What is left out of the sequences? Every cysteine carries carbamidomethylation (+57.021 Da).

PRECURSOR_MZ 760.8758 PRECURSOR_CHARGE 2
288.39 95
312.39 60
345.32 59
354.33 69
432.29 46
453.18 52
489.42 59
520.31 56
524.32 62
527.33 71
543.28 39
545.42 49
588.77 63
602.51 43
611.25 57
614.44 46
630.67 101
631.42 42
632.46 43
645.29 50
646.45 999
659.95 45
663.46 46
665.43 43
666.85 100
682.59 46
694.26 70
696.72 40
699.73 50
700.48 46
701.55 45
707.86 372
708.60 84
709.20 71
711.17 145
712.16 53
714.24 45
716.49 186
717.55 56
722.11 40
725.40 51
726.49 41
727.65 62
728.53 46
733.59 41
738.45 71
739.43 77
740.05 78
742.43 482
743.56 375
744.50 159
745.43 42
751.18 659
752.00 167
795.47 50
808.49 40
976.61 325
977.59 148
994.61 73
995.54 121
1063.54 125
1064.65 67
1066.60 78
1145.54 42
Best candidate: TQDISPPAQGVDHR [secure]
Chemical formula: C63H101N21O23 | Precursor mass error: -0.6 ppm | Share of listed intensity explained: 30% | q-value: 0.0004 | Taxon: Mus musculus | Measured neutral mass: 1519.737 Da | Stretches of unproven order: T1-Q2, A8-G10, V11-R14
Explained peaks:
345.32	b3+
527.33	b5-H2O+
545.42	b5+
614.44	a6+
646.45	y12++
739.43	b7+
976.61	y9+
977.59	y9+ isotope
995.54	b10+
1063.54	y10+
1064.65	y10+ isotope
1066.60	a11+

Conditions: Species: Mus musculus. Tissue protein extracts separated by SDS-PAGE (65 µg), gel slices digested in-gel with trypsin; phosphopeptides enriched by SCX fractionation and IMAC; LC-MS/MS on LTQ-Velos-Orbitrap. Sample conditions: run type: fraction series; material: brain; extract: whole proteome, in-gel tryptic digest; fraction: 3. The digest was prepared with trypsin. Fragmentation technique: CID. Expect fragment mass errors of up to 0.5 m/z.